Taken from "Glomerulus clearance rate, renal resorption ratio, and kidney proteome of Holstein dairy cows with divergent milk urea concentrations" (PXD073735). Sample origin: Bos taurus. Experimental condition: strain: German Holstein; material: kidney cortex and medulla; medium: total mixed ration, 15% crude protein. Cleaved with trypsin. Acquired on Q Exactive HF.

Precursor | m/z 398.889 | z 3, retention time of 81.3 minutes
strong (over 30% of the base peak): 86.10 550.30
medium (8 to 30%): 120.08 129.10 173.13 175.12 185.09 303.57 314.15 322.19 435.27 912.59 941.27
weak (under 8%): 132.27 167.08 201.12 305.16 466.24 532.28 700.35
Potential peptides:
* LSPSFIDLFR	99%
Organism: Bos taurus
Peaks accounted for:
imm(L/I) 86.10
imm(F) 120.08
internal SP-H2O 167.08
a(2) 173.13
y(1) 175.12
internal SP 185.09
b(2) 201.12
y(2)-NH3 305.16
y(2) 322.19
y(3) 435.27
b(5) 532.28
y(4) 550.30